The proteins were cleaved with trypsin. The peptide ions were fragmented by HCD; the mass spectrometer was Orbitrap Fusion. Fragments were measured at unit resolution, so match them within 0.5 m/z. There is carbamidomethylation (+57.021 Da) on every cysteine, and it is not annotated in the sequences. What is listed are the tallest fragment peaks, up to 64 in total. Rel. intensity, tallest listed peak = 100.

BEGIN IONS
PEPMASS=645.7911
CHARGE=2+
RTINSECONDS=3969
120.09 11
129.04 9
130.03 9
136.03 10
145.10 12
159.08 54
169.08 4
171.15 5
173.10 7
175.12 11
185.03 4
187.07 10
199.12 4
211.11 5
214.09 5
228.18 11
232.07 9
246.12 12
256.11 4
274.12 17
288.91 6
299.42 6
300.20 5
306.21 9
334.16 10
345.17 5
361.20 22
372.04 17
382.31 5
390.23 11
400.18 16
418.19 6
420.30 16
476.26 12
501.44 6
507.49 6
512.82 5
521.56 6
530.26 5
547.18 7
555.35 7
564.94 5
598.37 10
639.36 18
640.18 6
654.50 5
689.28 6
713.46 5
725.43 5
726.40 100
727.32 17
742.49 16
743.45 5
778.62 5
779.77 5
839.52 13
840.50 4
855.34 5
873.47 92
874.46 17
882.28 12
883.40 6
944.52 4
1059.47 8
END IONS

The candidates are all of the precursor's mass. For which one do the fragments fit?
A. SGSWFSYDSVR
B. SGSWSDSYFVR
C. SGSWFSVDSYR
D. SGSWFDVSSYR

The peptide is SGSWFSYDSVR (A). The matched b and y ions number 13 for A, 8 for B, 10 for C and 11 for D.

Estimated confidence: 99%
Assignments:
y6+: 726.40
y7+: 873.47
imm(W): 159.08
y3+: 361.20
y5+: 639.36
y6+ isotope: 727.32
y7+ isotope: 874.46
y2+: 274.12
b4-H2O+: 400.18
b2+: 145.10
y4+: 476.26
y1+: 175.12
imm(F): 120.09
a4+: 390.23
imm(Y): 136.03
b3+: 232.07
y8+: 1059.47
b5-H2O+: 547.18
y5+ isotope: 640.18
b4+: 418.19
y7-H2O+: 855.34
y8++: 530.26
b3-H2O+: 214.09
y2-H2O+: 256.11